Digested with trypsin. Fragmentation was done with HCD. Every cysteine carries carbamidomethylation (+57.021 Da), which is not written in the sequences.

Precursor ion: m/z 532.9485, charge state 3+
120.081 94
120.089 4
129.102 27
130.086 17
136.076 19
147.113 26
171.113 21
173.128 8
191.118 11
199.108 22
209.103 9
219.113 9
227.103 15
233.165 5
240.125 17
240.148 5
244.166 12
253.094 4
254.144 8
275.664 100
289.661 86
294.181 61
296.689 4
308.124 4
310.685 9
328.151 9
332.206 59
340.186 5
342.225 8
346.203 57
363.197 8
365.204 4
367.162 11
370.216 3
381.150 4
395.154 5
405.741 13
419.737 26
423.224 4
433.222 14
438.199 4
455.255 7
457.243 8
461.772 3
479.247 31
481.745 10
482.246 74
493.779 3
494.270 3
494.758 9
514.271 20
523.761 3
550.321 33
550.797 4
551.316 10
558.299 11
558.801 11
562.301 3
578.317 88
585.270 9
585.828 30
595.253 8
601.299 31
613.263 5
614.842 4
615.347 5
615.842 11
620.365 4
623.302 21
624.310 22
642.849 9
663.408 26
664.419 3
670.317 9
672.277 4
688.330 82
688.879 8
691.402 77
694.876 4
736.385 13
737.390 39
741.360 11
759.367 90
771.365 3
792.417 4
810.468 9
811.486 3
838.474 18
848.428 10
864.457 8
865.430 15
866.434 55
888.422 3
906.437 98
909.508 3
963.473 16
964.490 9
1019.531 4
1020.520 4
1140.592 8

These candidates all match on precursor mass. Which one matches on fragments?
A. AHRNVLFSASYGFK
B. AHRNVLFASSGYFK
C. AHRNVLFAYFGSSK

Which one? B, AHRNVLFASSGYFK. Matches among the b and y ions: 18 for A, 23 for B and 18 for C.

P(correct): 0.99
Labelled peaks:
m/z 120.081: F immonium
m/z 129.102: y1-18
m/z 130.086: y1-17
m/z 136.076: Y immonium
m/z 147.113: y1
m/z 191.118: int FA-28
m/z 209.103: b2
m/z 219.113: int FA
m/z 240.125: b4^2
m/z 289.661: b5^2
m/z 294.181: y2
m/z 308.124: int SGY
m/z 346.203: b6^2
m/z 365.204: b3
m/z 395.154: int SSGY
m/z 419.737: b7^2
m/z 455.255: b8^2
m/z 457.243: y3
m/z 479.247: b4
m/z 514.271: y4
m/z 550.321: a5
m/z 550.797: y10-18^2
m/z 578.317: b5
m/z 601.299: y5
m/z 663.408: a6
m/z 670.317: y6-18
m/z 688.330: y6
m/z 691.402: b6
m/z 694.876: y12^2
m/z 741.360: y7-18
m/z 759.367: y7
m/z 810.468: a7
m/z 838.474: b7
m/z 888.422: y8-18
m/z 906.437: y8
m/z 909.508: b8
m/z 1019.531: y9
m/z 1140.592: b11